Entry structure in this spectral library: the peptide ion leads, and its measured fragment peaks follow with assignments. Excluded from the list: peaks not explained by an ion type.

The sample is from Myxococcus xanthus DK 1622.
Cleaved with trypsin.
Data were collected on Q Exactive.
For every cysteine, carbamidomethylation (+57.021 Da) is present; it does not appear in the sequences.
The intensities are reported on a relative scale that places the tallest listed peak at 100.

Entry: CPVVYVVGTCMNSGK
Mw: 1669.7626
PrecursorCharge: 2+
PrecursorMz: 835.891
mz: [357.1593, 1215.5505, 854.3488, 953.4178, 456.2279, 1052.4865, 1314.6149, 129.1023, 428.2321, 197.1282, 296.1958, 136.0757, 258.0897, 169.1346, 696.2831, 291.1654, 619.2870, 147.1127, 459.2614, 405.2084, 133.0432, 718.3555, 130.0864, 536.2527, 936.3914, 230.0954, 797.3286]
intensity: [100, 50, 37, 36, 29, 26, 19, 15, 14, 13, 12, 11, 10, 8, 6, 5, 5, 5, 5, 5, 5, 5, 5, 4, 4, 4, 4]
label: ["b3", "y11", "y8", "y9", "b4", "y10", "y12", "y1-H2O", "a4", "int(PV)", "int(PVV)", "imm(Y)", "b2", "int(PV-CO)", "y6", "y3", "b5", "y1", "int(PVVY)", "y4", "a1", "b6", "y1-NH3", "y5", "y9-NH3", "a2", "y7"]
Posterior probability: 99%

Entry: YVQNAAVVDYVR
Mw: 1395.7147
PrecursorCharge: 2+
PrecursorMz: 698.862
mz: [235.1441, 136.0758, 821.4512, 1006.5314, 651.3460, 750.4142, 437.2507, 892.4877, 101.0715, 1134.5905, 263.1390, 175.1191, 558.7934, 552.2770, 1117.5632, 243.1088, 391.1972, 314.1451, 576.2787, 228.1345]
intensity: [100, 90, 81, 59, 52, 47, 39, 39, 39, 34, 30, 25, 24, 22, 21, 18, 14, 12, 9, 9]
label: ["a2", "imm(Y)", "y7", "y9", "y5", "y6", "y3", "y8", "imm(Q)", "y10", "b2", "y1", "y10-H2O 2+", "y4", "y10-NH3", "int(QN)", "b3", "int(QNA)", "b5", "int(VQ)"]
Posterior probability: 99%